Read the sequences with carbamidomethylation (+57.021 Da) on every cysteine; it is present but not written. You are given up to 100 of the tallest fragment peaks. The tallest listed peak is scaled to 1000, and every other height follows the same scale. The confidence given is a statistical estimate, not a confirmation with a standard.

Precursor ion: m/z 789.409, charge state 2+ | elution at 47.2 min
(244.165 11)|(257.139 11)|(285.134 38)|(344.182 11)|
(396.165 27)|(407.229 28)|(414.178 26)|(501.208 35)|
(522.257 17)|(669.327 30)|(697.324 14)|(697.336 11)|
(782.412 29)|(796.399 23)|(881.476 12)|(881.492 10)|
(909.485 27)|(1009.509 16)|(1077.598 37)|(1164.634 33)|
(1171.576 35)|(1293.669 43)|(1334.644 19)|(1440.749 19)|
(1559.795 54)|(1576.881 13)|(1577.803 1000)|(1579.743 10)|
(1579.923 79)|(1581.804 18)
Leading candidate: HFESPVVLFDYPK 0.99
Formula: C77H108N16O20
Bond coverage: 10 of 12
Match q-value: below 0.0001
Taxon: Chryseobacterium nematophagum
Stretches of unproven order: P5-V6, P12-K13
Peak identities:
- 244.17: y(2)
- 407.23: y(3)
- 522.26: y(4)
- 669.33: y(5)
- 782.41: y(6)
- 881.48: y(7)
- 1077.60: y(9)
- 1164.63: y(10)
- 1293.67: y(11)
- 1440.75: y(12)
- 285.13: b(2)
- 414.18: b(3)
- 501.21: b(4)
- 697.34: b(6)
- 796.40: b(7)
- 909.49: b(8)
- 1171.58: b(10)
- 1334.64: b(11)
- 396.17: b(3)-18
- 257.14: a(2)
- 881.49: a(8)
- 1577.80: precursor

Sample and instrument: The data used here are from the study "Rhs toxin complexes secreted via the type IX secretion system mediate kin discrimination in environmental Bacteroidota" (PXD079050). Species of origin: Chryseobacterium nematophagum. Sample conditions: material: culture supernatant (secreted proteins); time: overnight culture; extract: TCA precipitation. The digestion used trypsin. Instrument: timsTOF HT.